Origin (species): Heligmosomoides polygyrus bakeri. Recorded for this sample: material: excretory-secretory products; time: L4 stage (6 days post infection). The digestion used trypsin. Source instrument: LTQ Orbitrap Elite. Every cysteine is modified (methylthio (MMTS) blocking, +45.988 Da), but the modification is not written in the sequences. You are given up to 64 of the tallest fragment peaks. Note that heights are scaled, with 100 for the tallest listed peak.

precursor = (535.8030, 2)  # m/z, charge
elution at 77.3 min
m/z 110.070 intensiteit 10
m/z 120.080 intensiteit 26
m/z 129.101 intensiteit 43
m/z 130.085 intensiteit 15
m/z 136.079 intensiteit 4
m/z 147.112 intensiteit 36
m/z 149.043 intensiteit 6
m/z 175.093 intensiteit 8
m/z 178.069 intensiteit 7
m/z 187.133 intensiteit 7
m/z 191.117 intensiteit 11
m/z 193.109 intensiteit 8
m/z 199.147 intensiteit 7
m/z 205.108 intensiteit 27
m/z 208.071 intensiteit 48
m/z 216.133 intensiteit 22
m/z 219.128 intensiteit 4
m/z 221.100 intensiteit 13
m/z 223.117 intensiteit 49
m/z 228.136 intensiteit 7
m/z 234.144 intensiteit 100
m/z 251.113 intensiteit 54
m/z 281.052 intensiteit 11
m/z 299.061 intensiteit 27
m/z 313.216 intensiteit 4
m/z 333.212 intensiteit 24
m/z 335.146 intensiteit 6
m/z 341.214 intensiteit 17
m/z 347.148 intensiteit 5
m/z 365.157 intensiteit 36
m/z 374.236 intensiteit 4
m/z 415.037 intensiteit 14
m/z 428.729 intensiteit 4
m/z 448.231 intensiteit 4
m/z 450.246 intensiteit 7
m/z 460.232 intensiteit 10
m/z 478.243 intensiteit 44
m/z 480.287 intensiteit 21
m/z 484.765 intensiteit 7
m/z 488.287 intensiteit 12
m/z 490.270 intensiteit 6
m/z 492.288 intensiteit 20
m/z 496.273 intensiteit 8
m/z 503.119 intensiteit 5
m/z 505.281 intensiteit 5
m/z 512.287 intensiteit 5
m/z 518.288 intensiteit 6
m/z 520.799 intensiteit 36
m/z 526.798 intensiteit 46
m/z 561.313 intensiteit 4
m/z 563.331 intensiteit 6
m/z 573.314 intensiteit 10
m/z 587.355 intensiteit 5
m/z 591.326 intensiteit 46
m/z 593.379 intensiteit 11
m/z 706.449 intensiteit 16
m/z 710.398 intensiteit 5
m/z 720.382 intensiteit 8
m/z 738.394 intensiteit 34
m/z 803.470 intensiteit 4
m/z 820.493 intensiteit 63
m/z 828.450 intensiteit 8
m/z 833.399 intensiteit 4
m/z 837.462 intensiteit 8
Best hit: (+26.02)-SHNLLFVSK 0.60
Observed mass: 1069.591 Da
Assigned peaks:
m/z 110.070 intensiteit 10 <immonium H>
m/z 120.080 intensiteit 26 <immonium F>
m/z 129.101 intensiteit 43 <y1-H2O+>
m/z 130.085 intensiteit 15 <y1-NH3+>
m/z 136.079 intensiteit 4 <?>
m/z 147.112 intensiteit 36 <y1+>
m/z 149.043 intensiteit 6 <?>
m/z 175.093 intensiteit 8 <?>
m/z 178.069 intensiteit 7 <?>
m/z 187.133 intensiteit 7 <?>
m/z 191.117 intensiteit 11 <?>
m/z 193.109 intensiteit 8 <?>
m/z 199.147 intensiteit 7 <?>
m/z 205.108 intensiteit 27 <?>
m/z 208.071 intensiteit 48 <?>
m/z 216.133 intensiteit 22 <y2-H2O+>
m/z 219.128 intensiteit 4 <?>
m/z 221.100 intensiteit 13 <?>
m/z 223.117 intensiteit 49 <a2+>
m/z 228.136 intensiteit 7 <internal NL>
m/z 234.144 intensiteit 100 <y2+>
m/z 251.113 intensiteit 54 <b2+>
m/z 281.052 intensiteit 11 <?>
m/z 299.061 intensiteit 27 <?>
m/z 313.216 intensiteit 4 <?>
m/z 333.212 intensiteit 24 <y3+>
m/z 335.146 intensiteit 6 <?>
m/z 341.214 intensiteit 17 <?>
m/z 347.148 intensiteit 5 <b3-H2O+>
m/z 365.157 intensiteit 36 <b3+>
m/z 374.236 intensiteit 4 <?>
m/z 415.037 intensiteit 14 <?>
m/z 428.729 intensiteit 4 <?>
m/z 448.231 intensiteit 4 <?>
m/z 450.246 intensiteit 7 <a4+>
m/z 460.232 intensiteit 10 <b4-H2O+>
m/z 478.243 intensiteit 44 <b4+>
m/z 480.287 intensiteit 21 <y4+>
m/z 484.765 intensiteit 7 <?>
m/z 488.287 intensiteit 12 <internal NLLF>
m/z 490.270 intensiteit 6 <?>
m/z 492.288 intensiteit 20 <?>
m/z 496.273 intensiteit 8 <?>
m/z 503.119 intensiteit 5 <?>
m/z 505.281 intensiteit 5 <?>
m/z 512.287 intensiteit 5 <?>
m/z 518.288 intensiteit 6 <?>
m/z 520.799 intensiteit 36 <?>
m/z 526.798 intensiteit 46 <precursor-H2O++>
m/z 561.313 intensiteit 4 <?>
m/z 563.331 intensiteit 6 <a5+>
m/z 573.314 intensiteit 10 <b5-H2O+>
m/z 587.355 intensiteit 5 <?>
m/z 591.326 intensiteit 46 <b5+>
m/z 593.379 intensiteit 11 <?>
m/z 706.449 intensiteit 16 <y6+>
m/z 710.398 intensiteit 5 <a6+>
m/z 720.382 intensiteit 8 <b6-H2O+>
m/z 738.394 intensiteit 34 <b6+>
m/z 803.470 intensiteit 4 <y7-NH3+>
m/z 820.493 intensiteit 63 <y7+>
m/z 828.450 intensiteit 8 <?>
m/z 833.399 intensiteit 4 <?>
m/z 837.462 intensiteit 8 <b7+>